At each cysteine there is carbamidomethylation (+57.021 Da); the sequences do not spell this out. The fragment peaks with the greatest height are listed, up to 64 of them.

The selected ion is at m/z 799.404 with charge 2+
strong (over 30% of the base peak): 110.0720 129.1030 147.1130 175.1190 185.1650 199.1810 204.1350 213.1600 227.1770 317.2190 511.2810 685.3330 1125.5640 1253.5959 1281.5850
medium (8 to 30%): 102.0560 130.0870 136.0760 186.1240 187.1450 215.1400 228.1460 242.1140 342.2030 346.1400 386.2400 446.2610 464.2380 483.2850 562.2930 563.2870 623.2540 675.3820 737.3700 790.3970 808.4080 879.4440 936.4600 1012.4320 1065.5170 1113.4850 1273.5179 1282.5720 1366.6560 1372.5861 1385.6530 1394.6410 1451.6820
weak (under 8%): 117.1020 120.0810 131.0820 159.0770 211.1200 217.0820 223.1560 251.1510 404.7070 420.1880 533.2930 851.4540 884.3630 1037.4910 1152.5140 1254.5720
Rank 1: RAPWPEAAGESELGK
Conf.: 99%
Theoretical neutral mass: 1596.7896 Da; Share of listed intensity explained: 47%; Bond coverage: 11 of 14; Observed mass: 1596.793 Da; Stretches of unproven order: R1-A2, P3-W4, P5-E6
Peak annotations: 102.06 -> imm(E), 129.10 -> y1-H2O, 130.09 -> y1-NH3, 147.11 -> y1, 186.12 -> y2-H2O, 204.14 -> y2, 211.12 -> b2-NH3, 228.15 -> b2, 317.22 -> y3, 404.71 -> b7++, 446.26 -> y4, 483.29 -> a4, 511.28 -> b4, 533.29 -> y5, 737.37 -> b6, 790.40 -> y8, 808.41 -> b7, 851.45 -> a8, 879.44 -> b8, 936.46 -> b9, 1065.52 -> b10, 1253.60 -> a12, 1281.59 -> b12, 1451.68 -> b14

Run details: Sample origin: Neurospora crassa. The protease here was trypsin. The peptides were measured on Q Exactive.